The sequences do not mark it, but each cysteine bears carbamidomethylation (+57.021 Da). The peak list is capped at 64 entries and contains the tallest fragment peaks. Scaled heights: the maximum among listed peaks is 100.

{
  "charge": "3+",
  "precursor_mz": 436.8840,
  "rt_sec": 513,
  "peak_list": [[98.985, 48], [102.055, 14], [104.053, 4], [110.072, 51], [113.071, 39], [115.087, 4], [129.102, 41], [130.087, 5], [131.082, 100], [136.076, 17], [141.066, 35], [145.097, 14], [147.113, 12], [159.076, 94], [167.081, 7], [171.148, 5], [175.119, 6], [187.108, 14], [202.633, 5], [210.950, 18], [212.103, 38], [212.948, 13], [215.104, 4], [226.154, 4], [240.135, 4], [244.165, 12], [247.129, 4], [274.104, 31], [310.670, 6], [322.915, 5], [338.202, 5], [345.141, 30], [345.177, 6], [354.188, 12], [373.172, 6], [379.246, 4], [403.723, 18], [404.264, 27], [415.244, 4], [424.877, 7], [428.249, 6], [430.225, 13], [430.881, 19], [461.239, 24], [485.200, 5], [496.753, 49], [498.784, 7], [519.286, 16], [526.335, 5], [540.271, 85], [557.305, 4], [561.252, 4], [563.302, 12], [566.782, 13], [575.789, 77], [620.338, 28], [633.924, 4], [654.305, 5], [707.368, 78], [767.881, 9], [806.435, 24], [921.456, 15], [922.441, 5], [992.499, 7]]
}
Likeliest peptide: GTASADVSTDTRK
Conf.: firm
Calculated mass: 1307.6317 Da; Explained intensity: 72%; Bond coverage: 10 of 12; Protein match: DNA repair endonuclease XPF (ERCC4, Q92889); Position in protein: 659-671; Precursor neutral mass: 1307.630 Da; Residues the ladder does not order: G1-T2, T11-R12
Fragment matches:
131.082 → a2
159.076 → b2
540.271 → y10++
707.368 → y6
575.789 → y11++
496.753 → y9++
129.102 → y1-H2O
212.103 → b3-H2O
141.066 → b2-H2O
274.104 → internal SAD
345.141 → internal ASAD
620.338 → y5
404.264 → y3
461.239 → y8++
806.435 → y7
430.881 → prec-H2O+++
403.723 → y7++
519.286 → y4
921.456 → y8
187.108 → internal VS
566.782 → y11-H2O++
354.188 → y6++
147.113 → y1
992.499 → y9
345.177 → y6-H2O++
310.670 → y5++
373.172 → internal SADV
130.087 → y1-NH3
485.200 → b6-H2O
202.633 → y3++
215.104 → internal DV

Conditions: Sample source (organism): Homo sapiens. Recorded for this sample: strain: U2OS; treatment: hydroxyurea; time: 24 h; extract: His10-SUMO-2 conjugate purification (denaturing). The digestion used trypsin. The fragments were produced by HCD.